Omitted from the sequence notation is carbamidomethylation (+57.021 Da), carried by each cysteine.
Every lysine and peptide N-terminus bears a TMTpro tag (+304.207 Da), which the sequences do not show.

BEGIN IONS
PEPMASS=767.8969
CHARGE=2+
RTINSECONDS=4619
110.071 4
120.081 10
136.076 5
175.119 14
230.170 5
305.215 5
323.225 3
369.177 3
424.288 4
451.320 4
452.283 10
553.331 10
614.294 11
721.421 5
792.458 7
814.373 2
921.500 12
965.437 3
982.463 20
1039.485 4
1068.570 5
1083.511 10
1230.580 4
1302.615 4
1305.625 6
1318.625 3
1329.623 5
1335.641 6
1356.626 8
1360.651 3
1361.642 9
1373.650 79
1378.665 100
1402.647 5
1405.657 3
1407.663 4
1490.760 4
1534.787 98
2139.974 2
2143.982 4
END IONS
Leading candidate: FTPAAEFYER
Certainty: 99%
Alternatives: none in contention
Modified residues: only the fixed ones
Molecular formula: C66[13C]7H104N14[15N]2O20
Share of listed intensity explained: 46%
Backbone bonds with an ion: 7 of 9
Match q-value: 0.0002
Observed mass: 1533.779 Da
Order not shown by the fragments: P3-A4, Y8-E9
Ions assigned:
175.12: y(1)+
614.29: y(4)+
814.37: y(6)+
982.46: y(8)+
1083.51: y(9)+
452.28: b(1)+
553.33: b(2)+
721.42: b(4)+
792.46: b(5)+
921.50: b(6)+
1068.57: b(7)+
965.44: y(8)-NH3+
424.29: a(1)+
1534.79: precursor+
369.18: PAAE internal
120.08: imm(F)
136.08: imm(Y)
305.22: cleaved tag

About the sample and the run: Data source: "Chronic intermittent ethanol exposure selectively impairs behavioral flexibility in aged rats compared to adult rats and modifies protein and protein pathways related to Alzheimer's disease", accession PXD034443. The sample under study is from Rattus norvegicus. Experimental condition: material: hippocampus; time: young adult (8 weeks old at start); tmt mix: ethanol gavage and water gavage rats; fraction: 1. Proteins were cut into peptides with trypsin. Instrument of acquisition: Q Exactive HF.